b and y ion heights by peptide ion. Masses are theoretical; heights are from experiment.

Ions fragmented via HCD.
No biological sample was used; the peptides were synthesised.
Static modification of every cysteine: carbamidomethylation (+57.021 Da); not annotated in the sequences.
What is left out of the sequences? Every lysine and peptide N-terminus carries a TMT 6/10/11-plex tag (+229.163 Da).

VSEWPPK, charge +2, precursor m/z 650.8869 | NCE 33
329.239	34	b1
376.276	38	y1
416.271	15	b2
473.328	24	y2
545.313	59	b3
570.381	100	y3
731.393	43	b4
756.461	16	y4
828.445	4	b5
885.503	2	y5
972.535	12	y6

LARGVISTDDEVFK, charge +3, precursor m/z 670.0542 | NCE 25
285.700	4	b3++
311.710	2	y3++
343.254	3	b1
363.745	3	b5++
376.276	28	y1
420.287	6	b6++
463.803	4	b7++
514.327	6	b8++
523.344	77	y2
571.840	89	b9++
622.413	24	y3
629.354	100	b10++
693.875	50	b11++
743.409	65	b12++
751.455	48	y4
816.943	16	b13++
833.454	4	y13++
839.566	2	b6
866.482	42	y5
981.509	6	y6
1082.557	2	y7
1169.589	4	y8
1257.700	2	b10
1386.743	4	b11

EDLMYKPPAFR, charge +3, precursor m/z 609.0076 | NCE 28
175.119	53	y1
294.169	2	y5++
322.187	2	y2
359.213	8	b1
472.798	5	y6++
474.240	40	b2
490.277	4	y4
554.329	7	y7++
587.330	57	y5
619.849	100	y8++
668.373	5	b7++
676.392	41	y9++
718.364	14	b4
733.905	13	y10++
752.418	22	b9++
825.952	30	b10++
881.428	8	b5
944.588	4	y6
1107.651	5	y7
1238.692	4	y8

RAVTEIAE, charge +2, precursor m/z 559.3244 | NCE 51
148.060	79	y1
219.098	26	y2
329.216	19	b4++
386.271	24	b1
393.737	93	b5++
450.279	11	b6++
457.308	15	b2
556.377	19	b3
657.424	23	b4
786.467	100	b5

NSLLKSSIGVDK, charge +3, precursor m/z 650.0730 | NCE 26
344.213	15	b1
376.276	64	y1
431.245	6	b2
491.303	16	y2
507.839	31	b5++
544.329	8	b3
551.355	24	b6++
590.371	14	y3
594.871	49	b7++
646.403	23	y8++
647.393	70	y4
651.413	100	b8++
657.413	11	b4
679.924	27	b9++
702.945	19	y9++
729.458	35	b10++
759.487	15	y10++
760.477	21	y5
786.972	99	b11++
803.003	26	y11++
847.509	14	y6
934.541	17	y7

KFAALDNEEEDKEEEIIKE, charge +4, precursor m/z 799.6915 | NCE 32
148.060	6	y1
294.218	17	b1++
367.752	17	b2++
403.270	44	b3++
438.789	58	b4++
495.331	33	b5++
505.318	36	y2
552.845	100	b6++
587.428	8	b1
609.866	22	b7++
618.402	31	y3
674.387	31	b8++
693.384	8	b12+++
731.486	17	y4
736.398	17	b13+++
738.440	69	y8++
774.065	3	y15+++
779.412	22	b14+++
795.953	64	y9++
803.430	14	b10++
805.534	6	b3
822.427	33	b15+++
860.121	17	b16+++
860.474	33	y10++
860.943	33	b11++
876.571	6	b4
924.996	17	y11++
989.517	22	y12++
1046.539	22	y13++
1104.052	17	y14++
1118.614	6	y7
1160.594	8	y15++
1196.113	6	y16++
1231.631	6	y17++
1233.136	8	b15++
1289.678	6	b16++

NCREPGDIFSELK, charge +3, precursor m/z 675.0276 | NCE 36
330.676	6	b3++
344.213	3	b1
376.276	26	y1
395.197	9	b4++
472.234	1	b6++
489.360	21	y2
504.244	2	b2
529.748	100	b7++
586.290	8	b8++
618.402	10	y3
659.824	7	b9++
703.340	5	b10++
705.434	26	y4
767.862	11	b11++
789.388	2	b4
824.404	3	b12++
840.435	1	y12++
852.503	16	y5
965.587	28	y6
1058.489	10	b7
1080.614	2	y7
1137.635	1	y8
1171.573	2	b8
1234.688	6	y9
1318.641	1	b9
1534.716	1	b11

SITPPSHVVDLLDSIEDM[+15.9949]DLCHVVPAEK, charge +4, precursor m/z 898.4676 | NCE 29
337.208	7	y4++
376.276	28	y1
475.269	85	b7++
504.806	3	y7++
505.318	8	y2
524.803	63	b8++
531.334	22	b3
574.337	33	b9++
576.355	4	y3
584.821	4	y8++
631.851	89	b10++
673.408	100	y4
688.393	55	b11++
725.440	3	b5
744.935	18	b12++
772.477	41	y5
802.448	26	b13++
812.472	29	b6
829.908	7	y12++
845.964	14	b14++
871.545	12	y6
902.506	4	b15++
907.442	6	b22+++
940.465	11	b23+++
949.530	7	b7
950.971	9	y14++
973.487	17	b24+++
994.487	18	y15++
1008.604	11	y7
1024.541	7	b17++
1052.000	30	y16++
1108.542	22	y17++
1155.572	7	b19++
1165.084	9	y18++
1168.635	7	y8
1222.598	15	y19++
1272.132	20	y20++
1321.666	6	y21++
1459.728	7	b24++